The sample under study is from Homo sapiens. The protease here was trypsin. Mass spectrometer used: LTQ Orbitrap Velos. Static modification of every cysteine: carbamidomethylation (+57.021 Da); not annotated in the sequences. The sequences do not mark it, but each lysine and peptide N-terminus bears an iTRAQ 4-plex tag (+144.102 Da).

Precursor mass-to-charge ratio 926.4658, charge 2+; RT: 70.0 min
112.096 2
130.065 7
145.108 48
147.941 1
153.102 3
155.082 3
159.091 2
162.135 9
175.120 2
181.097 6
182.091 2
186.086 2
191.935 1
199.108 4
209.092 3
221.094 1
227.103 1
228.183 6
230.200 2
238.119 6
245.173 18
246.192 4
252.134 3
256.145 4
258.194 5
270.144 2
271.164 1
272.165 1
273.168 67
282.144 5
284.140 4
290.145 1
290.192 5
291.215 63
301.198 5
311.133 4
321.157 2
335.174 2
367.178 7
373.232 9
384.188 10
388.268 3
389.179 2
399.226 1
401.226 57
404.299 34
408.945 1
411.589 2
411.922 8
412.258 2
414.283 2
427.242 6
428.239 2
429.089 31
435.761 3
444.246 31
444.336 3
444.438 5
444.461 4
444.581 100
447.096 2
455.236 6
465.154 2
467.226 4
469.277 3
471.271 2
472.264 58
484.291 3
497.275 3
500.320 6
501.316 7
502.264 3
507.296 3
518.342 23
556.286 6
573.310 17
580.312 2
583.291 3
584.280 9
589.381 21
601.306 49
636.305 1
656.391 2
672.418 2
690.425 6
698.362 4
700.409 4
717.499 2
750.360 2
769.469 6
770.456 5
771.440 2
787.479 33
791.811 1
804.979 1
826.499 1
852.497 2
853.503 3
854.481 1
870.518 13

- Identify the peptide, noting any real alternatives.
  QQAEPWT(ph)PTANLK, probability 99%

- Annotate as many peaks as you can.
  145.108 tag ion; 159.091 imm(W); 181.097 internal-PT-H2O; 186.086 internal-AN; 199.108 internal-PT; 209.092 internal-EP-H2O; 227.103 internal-EP; 245.173 a1; 252.134 internal-PTA-H2O; 256.145 internal-PW-CO; 270.144 internal-PTA; 273.168 b1; 284.140 internal-PW; 291.215 y1; 373.232 a2; 384.188 internal-PTAN; 401.226 b2; 404.299 y2; 435.761 y7-H3PO4(2+); 455.236 b3-NH3; 465.154 internal-PWT(ph); 472.264 b3; 497.275 internal-PTANL; 501.316 y3-NH3; 518.342 y3; 573.310 a4; 583.291 b4-H2O; 584.280 b4-NH3; 589.381 y4; 601.306 b4; 672.418 y5-H2O; 690.425 y5; 698.362 b5; 769.469 y6-H2O; 770.456 y6-NH3; 787.479 y6; 870.518 y7-H3PO4